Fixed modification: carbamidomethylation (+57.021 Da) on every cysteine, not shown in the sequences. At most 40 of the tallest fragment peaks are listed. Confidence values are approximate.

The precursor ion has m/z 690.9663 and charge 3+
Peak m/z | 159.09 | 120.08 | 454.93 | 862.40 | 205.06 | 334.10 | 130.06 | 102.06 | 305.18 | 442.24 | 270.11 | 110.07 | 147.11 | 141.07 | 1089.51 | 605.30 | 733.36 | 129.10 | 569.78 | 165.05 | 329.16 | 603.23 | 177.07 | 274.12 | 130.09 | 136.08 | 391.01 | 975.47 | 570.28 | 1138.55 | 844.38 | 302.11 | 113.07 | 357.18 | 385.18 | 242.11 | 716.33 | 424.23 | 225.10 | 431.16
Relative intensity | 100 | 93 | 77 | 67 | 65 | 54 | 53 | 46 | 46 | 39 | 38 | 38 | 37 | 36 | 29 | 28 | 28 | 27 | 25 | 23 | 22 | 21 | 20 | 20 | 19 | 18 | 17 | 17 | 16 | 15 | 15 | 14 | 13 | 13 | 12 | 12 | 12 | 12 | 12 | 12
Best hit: M[Oxidation]GQ[Deamidated]FADWENLEQYHSAK [98%]
Theoretical neutral mass: 2069.8789 Da | Mass error: -0.9 ppm | Explained intensity: 73% | Cleavages seen: 8 of 16 | Observed mass: 2069.877 Da
Peak annotations: {"159.09": "imm(W)", "120.08": "imm(F)", "862.40": "y7", "205.06": "b2", "334.10": "b3", "102.06": "imm(E)", "305.18": "y3", "442.24": "y4", "270.11": "b3-CH4SO", "110.07": "imm(H)", "147.11": "y1", "141.07": "b2-CH4SO", "605.30": "y5", "733.36": "y6", "129.10": "y1-H2O", "603.23": "b6-CH4SO", "177.07": "a2", "274.12": "internal DW-CO", "130.09": "y1-NH3", "136.08": "imm(Y)", "302.11": "internal DW", "357.18": "internal ENL", "716.33": "y6-NH3", "424.23": "y4-H2O", "225.10": "internal HS", "431.16": "internal DWE"}

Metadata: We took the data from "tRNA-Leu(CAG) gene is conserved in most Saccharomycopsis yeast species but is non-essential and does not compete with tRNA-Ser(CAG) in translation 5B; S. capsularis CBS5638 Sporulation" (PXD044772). The sample was obtained from Saccharomycopsis capsularis. Cells from sporulation plates (YM agar, 25°C, 24 days) lysed and digested with LysC/trypsin using the Preomics iST kit, with or without iST column fractionation; C18 nanoLC (60 or 180 min) on Q Exactive, data-dependent top-12 HCD. Recorded for this sample: strain: CBS5638; material: cells; treatment: sporulation; time: 24 days; medium: YM agar. Proteins were cut into peptides with trypsin. Data acquired on Q Exactive. Charge deconvolution was applied to those fragments whose charge was readable.